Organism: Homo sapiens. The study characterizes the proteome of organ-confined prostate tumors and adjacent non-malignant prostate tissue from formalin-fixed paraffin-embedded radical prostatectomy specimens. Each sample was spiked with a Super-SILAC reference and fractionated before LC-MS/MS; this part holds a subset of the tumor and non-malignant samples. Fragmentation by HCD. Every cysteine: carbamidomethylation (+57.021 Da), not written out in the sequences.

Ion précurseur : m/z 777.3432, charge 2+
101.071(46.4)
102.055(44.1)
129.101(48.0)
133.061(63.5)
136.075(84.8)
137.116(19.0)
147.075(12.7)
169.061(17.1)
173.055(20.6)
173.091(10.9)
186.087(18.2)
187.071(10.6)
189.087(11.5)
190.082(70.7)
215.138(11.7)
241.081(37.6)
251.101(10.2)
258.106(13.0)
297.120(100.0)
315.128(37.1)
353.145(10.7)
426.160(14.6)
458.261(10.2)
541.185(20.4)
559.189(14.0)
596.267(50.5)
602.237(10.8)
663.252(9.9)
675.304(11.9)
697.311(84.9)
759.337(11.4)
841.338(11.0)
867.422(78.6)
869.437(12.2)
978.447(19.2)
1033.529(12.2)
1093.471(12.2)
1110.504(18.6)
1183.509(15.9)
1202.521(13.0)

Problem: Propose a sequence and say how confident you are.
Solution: EGQEDQGLTKDYGN
Assignment confidence: high

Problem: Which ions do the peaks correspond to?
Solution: 133.061 = y1 +N | 190.082 = y2 +G | 353.145 = y3 +Y | 596.267 = y5 +KD | 697.311 = y6 +T | 867.422 = y8 +GL | 1110.504 = y10 +DQ | 187.071 = b2 +EG | 315.128 = b3 +Q | 559.189 = b5 +ED | 173.055 = y2-NH3 | 978.447 = y9-NH3 | 1093.471 = y10-NH3 | 675.304 = y12-H2O²⁺ | 169.061 = b2-H2O | 297.120 = b3-H2O | 426.160 = b4-H2O | 541.185 = b5-H2O | 1183.509 = b11-H2O | 102.055 = a1 | 186.087 = int. GQ | 215.138 = int. LT | 258.106 = int. QE | 458.261 = int. LTKD | 101.071 = Q immonium | 136.075 = Y immonium

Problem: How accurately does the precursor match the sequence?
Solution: Against the calculated m/z of 777.3393, the error is +5.0 ppm.

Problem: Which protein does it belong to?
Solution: Polypyrimidine tract-binding protein 1 (PTBP1, P26599), residues 445 to 458.